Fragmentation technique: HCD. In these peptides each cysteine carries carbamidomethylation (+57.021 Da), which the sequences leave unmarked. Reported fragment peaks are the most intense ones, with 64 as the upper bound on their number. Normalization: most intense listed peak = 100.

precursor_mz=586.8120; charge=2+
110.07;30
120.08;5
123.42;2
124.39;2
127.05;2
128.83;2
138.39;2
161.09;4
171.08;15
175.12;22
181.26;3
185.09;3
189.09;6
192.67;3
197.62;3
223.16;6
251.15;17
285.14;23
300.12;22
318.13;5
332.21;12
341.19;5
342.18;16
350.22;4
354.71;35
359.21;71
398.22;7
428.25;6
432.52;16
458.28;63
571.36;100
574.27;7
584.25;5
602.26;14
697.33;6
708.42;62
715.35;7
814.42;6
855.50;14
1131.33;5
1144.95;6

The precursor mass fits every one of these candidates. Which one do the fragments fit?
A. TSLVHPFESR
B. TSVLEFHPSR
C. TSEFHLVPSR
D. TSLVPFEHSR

Choice C (TSEFHLVPSR).

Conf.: 99%
What each peak is:
  110.07 imm(H)
  120.08 imm(F)
  161.09 a2
  171.08 b2-H2O
  175.12 y1
  185.09 int PS
  189.09 b2
  223.16 int HL-CO
  251.15 int HL
  285.14 int FH
  300.12 b3-H2O
  318.13 b3
  341.19 y3-H2O
  342.18 y3-NH3
  350.22 int HLV
  354.71 y6++
  359.21 y3
  398.22 int FHL
  428.25 y7++
  458.28 y4
  571.36 y5
  574.27 a5
  584.25 b5-H2O
  602.26 b5
  708.42 y6
  715.35 b6
  814.42 b7
  855.50 y7